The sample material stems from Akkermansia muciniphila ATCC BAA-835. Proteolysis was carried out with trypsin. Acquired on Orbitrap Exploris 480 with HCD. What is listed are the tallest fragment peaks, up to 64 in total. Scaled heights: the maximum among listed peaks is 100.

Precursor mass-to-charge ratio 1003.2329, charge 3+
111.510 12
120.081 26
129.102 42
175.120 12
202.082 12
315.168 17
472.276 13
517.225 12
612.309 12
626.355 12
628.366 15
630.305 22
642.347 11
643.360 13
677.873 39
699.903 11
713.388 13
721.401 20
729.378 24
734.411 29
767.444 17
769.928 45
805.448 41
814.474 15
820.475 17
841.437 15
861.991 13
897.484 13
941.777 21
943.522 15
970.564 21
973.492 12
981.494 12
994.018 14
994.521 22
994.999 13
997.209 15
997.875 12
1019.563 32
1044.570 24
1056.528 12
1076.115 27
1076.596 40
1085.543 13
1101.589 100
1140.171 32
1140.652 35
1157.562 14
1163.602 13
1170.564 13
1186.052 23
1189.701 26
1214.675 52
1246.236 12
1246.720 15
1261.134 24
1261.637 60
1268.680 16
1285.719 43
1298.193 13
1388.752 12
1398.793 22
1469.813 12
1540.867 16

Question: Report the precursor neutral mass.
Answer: The calculation (m/z − 1.00728) × 3 returns 3006.677 Da.

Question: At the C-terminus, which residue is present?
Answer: K, that is, lysine.

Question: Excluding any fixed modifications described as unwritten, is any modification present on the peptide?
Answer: No, none to report.

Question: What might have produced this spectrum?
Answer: ASGATEIVKIGGAQAIAALALGTESVRPVEK
P(correct): 0.99
Close rivals: none

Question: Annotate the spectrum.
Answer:
  472.276 y4
  814.474 y7
  943.522 y8
  1044.570 y9
  1101.589 y10
  1214.675 y11
  1285.719 y12
  643.360 y12 2+
  1398.793 y13
  699.903 y13 2+
  1469.813 y14
  1540.867 y15
  1019.563 y21 2+
  1076.115 y22 2+
  1140.171 y23 2+
  1189.701 y24 2+
  1246.236 y25 2+
  517.225 b6
  630.305 b7
  729.378 b8
  970.564 b10
  642.347 b14 2+
  677.873 b15 2+
  734.411 b16 2+
  769.928 b17 2+
  805.448 b18 2+
  861.991 b19 2+
  129.102 y1-H2O
  1268.680 y12-NH3
  612.309 b7-H2O

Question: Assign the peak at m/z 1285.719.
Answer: It is y12 at m/z 1285.719: the last 12 residues (ALGTESVRPVEK), charge 1+.

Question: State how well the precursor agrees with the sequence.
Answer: Error in ppm: +1.8 (calculated m/z 1003.2311).

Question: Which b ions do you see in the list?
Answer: b6, b7, b8, b10, b14, b15, b16, b17, b18 and b19.